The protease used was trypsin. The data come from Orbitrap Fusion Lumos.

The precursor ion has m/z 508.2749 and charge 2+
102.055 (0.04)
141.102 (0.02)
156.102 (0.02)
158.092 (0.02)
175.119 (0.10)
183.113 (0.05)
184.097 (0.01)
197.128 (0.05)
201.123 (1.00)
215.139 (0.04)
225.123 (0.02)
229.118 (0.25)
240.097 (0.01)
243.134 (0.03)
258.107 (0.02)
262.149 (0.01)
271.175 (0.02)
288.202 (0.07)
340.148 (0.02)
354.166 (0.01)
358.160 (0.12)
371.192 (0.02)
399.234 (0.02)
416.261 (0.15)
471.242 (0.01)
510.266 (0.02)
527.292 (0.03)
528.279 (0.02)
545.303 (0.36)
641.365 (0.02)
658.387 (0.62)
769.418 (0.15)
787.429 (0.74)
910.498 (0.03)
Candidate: DLELEQLR (confident)
Modifications: none
Formula: C43H74N12O16
Error: +0.7 ppm
Share of listed intensity explained: 95%
Cleavages seen: 6 of 7
Precursor neutral mass: 1014.535 Da
Order not fixed by the main ion series: D1-L2
Assignments:
* 201.123 = a2
* 787.429 = y6
* 658.387 = y5
* 545.303 = y4
* 229.118 = b2
* 769.418 = y6-H2O
* 416.261 = y3
* 358.160 = b3
* 175.119 = y1
* 288.202 = y2
* 215.139 = int. LE-CO
* 102.055 = imm E
* 243.134 = int. LE
* 527.292 = y4-H2O
* 371.192 = int. LEQ
* 225.123 = int. LE-H2O
* 641.365 = y5-NH3
* 271.175 = y2-NH3
* 528.279 = y4-NH3
* 399.234 = y3-NH3
* 340.148 = b3-H2O
* 158.092 = y1-NH3
* 258.107 = int. EQ
* 240.097 = int. EQ-H2O
* 471.242 = b4